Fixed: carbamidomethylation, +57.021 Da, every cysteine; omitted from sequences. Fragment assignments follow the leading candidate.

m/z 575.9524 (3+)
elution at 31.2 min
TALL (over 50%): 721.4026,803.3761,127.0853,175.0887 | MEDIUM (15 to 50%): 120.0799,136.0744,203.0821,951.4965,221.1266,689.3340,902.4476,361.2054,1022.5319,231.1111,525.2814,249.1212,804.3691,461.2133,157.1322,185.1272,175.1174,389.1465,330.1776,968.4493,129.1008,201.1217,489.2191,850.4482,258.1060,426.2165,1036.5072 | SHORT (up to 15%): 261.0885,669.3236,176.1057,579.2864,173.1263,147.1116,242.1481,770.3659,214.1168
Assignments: 175.0887: a_2, 203.0821: b_2, 361.2054: y_6++, 389.1465: internal MEQ, 426.2165: y_3, 525.2814: y_4, 721.4026: y_6, 850.4482: y_7, 951.4965: y_8, 1022.5319: y_9
Call: AMMEQLATEPVVNRH - firm
Mods: none; Calculated monoisotopic mass: 1724.8338 Da; Share of listed intensity explained: 33%; Bond coverage: 7 of 14; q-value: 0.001; Measured neutral mass: 1724.835 Da; Cleavage: one end was not made by the enzyme; Order not shown by the fragments: A1-M2, M3-L6, P10-V11, N13-H15

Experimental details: Cleavage enzyme: trypsin. Acquired on Orbitrap Exploris 480 with HCD.